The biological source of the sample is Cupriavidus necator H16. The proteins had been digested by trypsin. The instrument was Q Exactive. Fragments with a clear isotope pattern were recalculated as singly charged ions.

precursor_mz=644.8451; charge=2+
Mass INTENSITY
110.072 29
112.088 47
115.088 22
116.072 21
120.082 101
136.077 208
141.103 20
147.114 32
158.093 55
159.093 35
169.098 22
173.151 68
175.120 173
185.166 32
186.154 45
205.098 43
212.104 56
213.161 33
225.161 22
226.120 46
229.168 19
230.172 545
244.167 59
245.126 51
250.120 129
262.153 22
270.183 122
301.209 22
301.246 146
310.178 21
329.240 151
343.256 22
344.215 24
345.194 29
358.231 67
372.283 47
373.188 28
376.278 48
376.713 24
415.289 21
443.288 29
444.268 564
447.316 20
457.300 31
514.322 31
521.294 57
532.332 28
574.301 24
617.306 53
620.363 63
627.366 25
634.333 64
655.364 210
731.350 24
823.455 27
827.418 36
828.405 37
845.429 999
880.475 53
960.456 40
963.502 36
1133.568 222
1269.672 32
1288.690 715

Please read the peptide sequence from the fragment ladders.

The precursor has m/z 644.8451 and charge 2+, which gives a neutral mass of 1287.676 Da.

y series, C-terminal residue first, counted from water plus a proton (19.018):
y1 175.120: +156.102 = R
y2 262.153: +87.033 = S
y 634.333: +372.180 = a stretch that the mass alone does not identify
y 845.429: +211.096 = a gap consistent with N + P
y 960.456: +115.027 = D
From the final y ion to the full peptide (MH+): 328.23 = V with the terminal +229.16

Start at 1.007 (a proton) and follow the b series from the N-terminus:
b1 329.240: +328.233 = V with the terminal +229.16
b2 444.268: +115.028 = D
b4 655.364: +211.096 = a gap consistent with N + P
b6 823.455: +168.091 = a gap consistent with A + P
b7 880.475: +57.020 = G
Beyond the last b ion, up to the whole peptide (MH+, less water): 390.20 = a stretch that the mass alone does not identify

Joining the ladders at b 880.475 and y 262.153: 147.06 = F

These singly charged ions give only part of the sequence: (+229.16)-VD{211.096}{168.091}GFSR.

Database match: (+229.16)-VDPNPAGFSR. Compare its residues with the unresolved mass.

PN weighs 211.096, for the gap of 211.096.
PA weighs 168.090, for the gap of 168.091.
Total: 1287.677 Da calculated, 1287.676 Da from the precursor.

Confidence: near certain
Peak labels: 112.088 is immonium R-NH3, 120.082 is immonium F, 141.103 is int PA-CO, 158.093 is y1-NH3, 169.098 is int PA, 175.120 is y1, 205.098 is int GF, 212.104 is int PN, 226.120 is int PAG, 230.172 is cleaved tag, 245.126 is y2-NH3, 262.153 is y2, 301.246 is a1, 329.240 is b1, 373.188 is int PAGF, 444.268 is b2, 617.306 is y6-NH3, 627.366 is a4, 634.333 is y6, 655.364 is b4, 731.350 is y7-NH3, 823.455 is b6, 827.418 is y8-H2O, 828.405 is y8-NH3, 845.429 is y8, 880.475 is b7, 960.456 is y9, 1288.690 is p